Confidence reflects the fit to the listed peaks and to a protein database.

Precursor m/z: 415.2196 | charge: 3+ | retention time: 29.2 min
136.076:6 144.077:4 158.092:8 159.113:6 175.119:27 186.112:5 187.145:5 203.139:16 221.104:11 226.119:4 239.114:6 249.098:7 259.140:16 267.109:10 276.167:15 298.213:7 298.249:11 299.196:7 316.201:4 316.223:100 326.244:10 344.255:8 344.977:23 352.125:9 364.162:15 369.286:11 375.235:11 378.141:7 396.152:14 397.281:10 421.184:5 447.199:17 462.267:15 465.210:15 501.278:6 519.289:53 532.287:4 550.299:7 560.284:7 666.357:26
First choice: PEHTLFGSVTR
Probability correct: 99%
Theoretical neutral mass: 1242.6357 Da | Precursor mass error: +1.0 ppm | Intensity explained: 48% | Backbone bonds with an ion: 8 of 10 | Observed mass: 1242.637 Da | Peptide ends: one end was not made by the enzyme | Order taken from the database: P1-H3
Peak identities: 158.092 -> y1-NH3; 175.119 -> y1; 221.104 -> int HT-H2O; 239.114 -> int HT; 249.098 -> int EH-H2O; 259.140 -> y2-NH3; 267.109 -> int EH; 276.167 -> y2; 364.162 -> b3; 375.235 -> y3; 447.199 -> b4-H2O; 462.267 -> y4; 465.210 -> b4; 501.278 -> y5-H2O; 519.289 -> y5; 560.284 -> b5-H2O; 666.357 -> y6

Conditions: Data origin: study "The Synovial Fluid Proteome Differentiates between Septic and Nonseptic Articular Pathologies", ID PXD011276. The analysed material came from Equus caballus. Conditions of this sample: material: synovial fluid; health: osteochondrosis; extract: ProteoMiner low-abundance protein enrichment, on-bead tryptic digest. Protease for the digest: trypsin. Instrument used: Q Exactive.